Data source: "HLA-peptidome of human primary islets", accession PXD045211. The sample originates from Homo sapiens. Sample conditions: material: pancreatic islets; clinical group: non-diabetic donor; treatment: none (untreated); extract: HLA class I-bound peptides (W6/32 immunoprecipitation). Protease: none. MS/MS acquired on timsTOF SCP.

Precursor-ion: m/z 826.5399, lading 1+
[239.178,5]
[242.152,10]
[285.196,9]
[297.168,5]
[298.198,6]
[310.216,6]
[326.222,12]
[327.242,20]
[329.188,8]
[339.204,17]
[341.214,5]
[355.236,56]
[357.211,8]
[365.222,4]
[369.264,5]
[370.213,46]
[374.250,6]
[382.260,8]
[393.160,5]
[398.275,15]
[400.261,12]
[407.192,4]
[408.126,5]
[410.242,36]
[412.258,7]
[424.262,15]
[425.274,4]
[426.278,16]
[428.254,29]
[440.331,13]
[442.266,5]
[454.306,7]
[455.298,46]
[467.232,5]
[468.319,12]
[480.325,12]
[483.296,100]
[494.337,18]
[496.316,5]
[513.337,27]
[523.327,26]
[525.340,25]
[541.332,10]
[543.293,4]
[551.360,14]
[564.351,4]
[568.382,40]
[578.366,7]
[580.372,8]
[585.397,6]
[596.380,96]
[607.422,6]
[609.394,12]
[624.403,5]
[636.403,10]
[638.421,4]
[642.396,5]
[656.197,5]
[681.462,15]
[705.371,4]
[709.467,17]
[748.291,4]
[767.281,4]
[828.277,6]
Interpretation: AGLLVALAV (speculative, 25%) / AGLLGLLAV (speculative, 20%) / ALGLAIGLV (speculative, 15%)
Fragment ions (best match): b3 = 242.152; a4 = 327.242; b4 = 355.236; b5 = 454.306; b6 = 525.340; y6 = 585.397; b7 = 638.421; a8 = 681.462; b8 = 709.467